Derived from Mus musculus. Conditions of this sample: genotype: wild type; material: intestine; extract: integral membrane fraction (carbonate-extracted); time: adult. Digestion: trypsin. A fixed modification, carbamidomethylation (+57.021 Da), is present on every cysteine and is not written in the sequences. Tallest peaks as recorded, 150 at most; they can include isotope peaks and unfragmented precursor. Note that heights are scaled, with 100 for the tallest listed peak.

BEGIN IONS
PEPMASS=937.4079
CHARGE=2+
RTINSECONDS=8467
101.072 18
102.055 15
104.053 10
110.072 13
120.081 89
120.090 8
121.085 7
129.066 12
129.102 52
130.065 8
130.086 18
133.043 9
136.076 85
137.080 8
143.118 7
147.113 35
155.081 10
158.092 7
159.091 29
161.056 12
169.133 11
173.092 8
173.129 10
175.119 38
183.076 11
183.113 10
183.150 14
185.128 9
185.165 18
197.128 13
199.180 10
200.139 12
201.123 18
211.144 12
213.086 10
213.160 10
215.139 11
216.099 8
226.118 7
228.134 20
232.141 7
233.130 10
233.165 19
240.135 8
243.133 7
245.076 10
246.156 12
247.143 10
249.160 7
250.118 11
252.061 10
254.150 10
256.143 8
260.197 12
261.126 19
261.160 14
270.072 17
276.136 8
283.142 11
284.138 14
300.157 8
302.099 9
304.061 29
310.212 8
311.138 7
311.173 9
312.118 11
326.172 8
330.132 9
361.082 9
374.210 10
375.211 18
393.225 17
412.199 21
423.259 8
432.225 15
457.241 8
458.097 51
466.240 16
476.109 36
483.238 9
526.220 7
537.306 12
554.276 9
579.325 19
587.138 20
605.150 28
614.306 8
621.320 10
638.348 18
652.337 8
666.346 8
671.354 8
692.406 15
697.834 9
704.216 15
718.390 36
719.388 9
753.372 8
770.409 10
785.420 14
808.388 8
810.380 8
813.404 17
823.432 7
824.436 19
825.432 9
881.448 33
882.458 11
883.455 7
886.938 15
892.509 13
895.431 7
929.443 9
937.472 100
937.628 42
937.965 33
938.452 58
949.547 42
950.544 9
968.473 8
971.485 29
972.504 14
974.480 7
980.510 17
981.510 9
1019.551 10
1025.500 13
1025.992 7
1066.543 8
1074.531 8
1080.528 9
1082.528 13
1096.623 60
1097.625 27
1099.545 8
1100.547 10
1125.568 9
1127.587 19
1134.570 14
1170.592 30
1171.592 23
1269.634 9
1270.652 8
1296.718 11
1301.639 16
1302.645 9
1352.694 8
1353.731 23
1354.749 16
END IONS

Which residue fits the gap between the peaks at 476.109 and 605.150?
Subtraction gives 129.041, which matches the residue mass of glutamate (E) (129.043).

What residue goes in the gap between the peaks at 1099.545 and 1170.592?
That is a gap of 71.047, so it matches alanine (A) (residue mass 71.037).

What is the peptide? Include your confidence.
- (fo)-DCGDEVAQWFTNYLK | strong, 90%

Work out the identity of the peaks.
imm(Q)	101.072
imm(E)	102.055
imm(F)	120.081
imm(F) iso1	121.085
y1-H2O	129.102
y1-NH3	130.086
imm(C(cam))	133.043
imm(Y)	136.076
imm(Y) iso1	137.080
y1	147.113
imm(W)	159.091
y2	260.197
int. EVA	300.157
int. GDE	302.099
b2	304.061
b3	361.082
y3	423.259
b4-H2O	458.097
b4	476.109
y4	537.306
b5-H2O	587.138
b5	605.150
y5-NH3	621.320
y5	638.348
b6	704.216
y6	785.420
y7	971.485
y8-NH3	1082.528
y8	1099.545
y8 iso1	1100.547
y9	1170.592
y9 iso1	1171.592

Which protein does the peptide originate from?
Mitochondrial amidoxime reducing component 2 (Mtarc2, Q922Q1), residues 159 to 173.